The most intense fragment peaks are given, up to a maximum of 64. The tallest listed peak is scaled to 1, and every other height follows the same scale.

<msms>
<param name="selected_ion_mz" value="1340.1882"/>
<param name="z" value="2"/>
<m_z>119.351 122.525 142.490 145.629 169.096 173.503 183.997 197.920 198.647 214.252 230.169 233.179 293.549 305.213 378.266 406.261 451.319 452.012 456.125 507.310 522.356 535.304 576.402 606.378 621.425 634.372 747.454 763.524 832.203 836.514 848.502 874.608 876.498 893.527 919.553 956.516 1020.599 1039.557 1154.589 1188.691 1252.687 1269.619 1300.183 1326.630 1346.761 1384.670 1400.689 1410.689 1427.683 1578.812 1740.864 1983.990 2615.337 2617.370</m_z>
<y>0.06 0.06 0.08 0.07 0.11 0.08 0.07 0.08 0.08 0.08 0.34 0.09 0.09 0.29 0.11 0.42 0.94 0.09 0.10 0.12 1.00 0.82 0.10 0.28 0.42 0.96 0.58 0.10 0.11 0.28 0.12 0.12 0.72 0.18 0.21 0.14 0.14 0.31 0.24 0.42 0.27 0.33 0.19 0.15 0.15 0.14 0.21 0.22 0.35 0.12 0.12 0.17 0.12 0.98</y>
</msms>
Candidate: [+304.2071]-TEVLEYDDGTPATM[+15.9949]SQVAK[+304.2071] 80%; [+304.2071]-TEVLEYDDGTP[+15.9949]ATMSQVAK[+304.2071] 20%
Positional isomers that this scan does not fully resolve.
Protein: Cytochrome c1, heme protein, mitochondrial (Cyc1, Q9D0M3) | Residues: 250-268 | Species: Mus musculus | Neutral mass: 2678.362 Da
Identified fragments (best match): 169.10 int. PA, 305.21 intact tag, 378.27 a1, 406.26 b1, 451.32 y1, 507.31 a2, 522.36 y2, 535.30 b2, 606.38 a3, 621.43 y3, 634.37 b3, 747.45 b4, 836.51 y5, 848.50 a5, 876.50 b5, 919.55 y6-CH4SO, 1020.60 y7-CH4SO, 1039.56 b6, 1154.59 b7, 1188.69 y9-CH4SO, 1252.69 y9, 1269.62 b8, 1326.63 b9, 1346.76 y11-CH4SO, 1427.68 b10

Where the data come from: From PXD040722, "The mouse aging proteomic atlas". Sample origin: Mus musculus. Conditions of this sample: strain: C57BL/6J; genotype: wild type; mixed in run: ages 6, 15, 24 and 30 months. The proteins had been digested by trypsin. The peptides were measured on Orbitrap Fusion Lumos.